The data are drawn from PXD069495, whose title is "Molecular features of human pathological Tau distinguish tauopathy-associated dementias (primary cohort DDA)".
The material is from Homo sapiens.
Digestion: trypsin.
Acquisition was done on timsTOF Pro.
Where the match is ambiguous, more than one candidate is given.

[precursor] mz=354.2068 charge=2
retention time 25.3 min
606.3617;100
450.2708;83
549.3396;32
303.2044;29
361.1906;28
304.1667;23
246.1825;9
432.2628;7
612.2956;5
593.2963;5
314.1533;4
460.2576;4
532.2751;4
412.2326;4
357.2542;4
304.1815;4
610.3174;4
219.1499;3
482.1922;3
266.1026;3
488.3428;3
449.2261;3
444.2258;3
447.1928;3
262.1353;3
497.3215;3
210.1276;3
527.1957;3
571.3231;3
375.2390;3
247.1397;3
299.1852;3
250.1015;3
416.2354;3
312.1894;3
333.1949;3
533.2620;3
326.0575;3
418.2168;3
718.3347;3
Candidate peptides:
1. TGVFGVK | 0.99
Modified residues: none | Theoretical neutral mass: 706.4014 Da | Mass error: -3.3 ppm | Cleavages seen: 5 of 6 | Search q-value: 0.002
Assignments:
m/z 246.1825: y2+
m/z 303.2044: y3+
m/z 304.1667: internal GVF
m/z 432.2628: y4-H2O+
m/z 444.2258: b5-H2O+
m/z 450.2708: y4+
m/z 549.3396: y5+
m/z 606.3617: y6+